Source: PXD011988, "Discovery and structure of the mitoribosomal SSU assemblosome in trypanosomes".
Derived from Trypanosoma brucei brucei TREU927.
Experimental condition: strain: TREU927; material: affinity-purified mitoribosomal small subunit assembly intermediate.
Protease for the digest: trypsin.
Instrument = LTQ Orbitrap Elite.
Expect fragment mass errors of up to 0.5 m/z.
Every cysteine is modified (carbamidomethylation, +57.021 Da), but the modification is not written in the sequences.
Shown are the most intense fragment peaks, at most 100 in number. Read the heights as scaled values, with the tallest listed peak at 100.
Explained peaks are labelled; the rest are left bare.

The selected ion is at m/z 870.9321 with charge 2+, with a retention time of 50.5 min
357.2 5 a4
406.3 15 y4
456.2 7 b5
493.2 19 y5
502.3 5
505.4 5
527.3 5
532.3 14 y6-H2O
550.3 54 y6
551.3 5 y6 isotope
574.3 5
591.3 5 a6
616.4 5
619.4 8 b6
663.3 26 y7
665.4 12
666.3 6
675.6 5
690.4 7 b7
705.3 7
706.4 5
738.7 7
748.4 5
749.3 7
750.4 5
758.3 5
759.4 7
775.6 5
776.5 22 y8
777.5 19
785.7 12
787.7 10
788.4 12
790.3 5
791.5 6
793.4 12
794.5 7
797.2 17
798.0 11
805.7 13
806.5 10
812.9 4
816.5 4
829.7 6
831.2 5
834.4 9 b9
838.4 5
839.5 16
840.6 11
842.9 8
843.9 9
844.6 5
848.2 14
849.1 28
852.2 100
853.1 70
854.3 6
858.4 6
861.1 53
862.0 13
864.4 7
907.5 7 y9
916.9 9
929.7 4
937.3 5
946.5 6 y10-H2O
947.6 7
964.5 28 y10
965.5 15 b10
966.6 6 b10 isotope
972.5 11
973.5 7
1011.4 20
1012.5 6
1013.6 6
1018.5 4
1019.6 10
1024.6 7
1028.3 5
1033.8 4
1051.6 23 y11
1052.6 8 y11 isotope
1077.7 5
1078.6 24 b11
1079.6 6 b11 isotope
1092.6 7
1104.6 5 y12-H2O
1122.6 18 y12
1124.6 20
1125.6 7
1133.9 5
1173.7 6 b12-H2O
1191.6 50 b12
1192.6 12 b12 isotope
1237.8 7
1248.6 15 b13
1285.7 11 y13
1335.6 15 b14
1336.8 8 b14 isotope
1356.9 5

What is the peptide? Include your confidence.
AVDVAYASGMLLGSGSSR - 0.99

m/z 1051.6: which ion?
m/z 1051.6 = y11; the last 11 residues (SGMLLGSGSSR), charge 1+.

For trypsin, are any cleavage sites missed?
None were missed.

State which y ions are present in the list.
y4, y5, y6, y7, y8, y9, y10, y11, y12 and y13.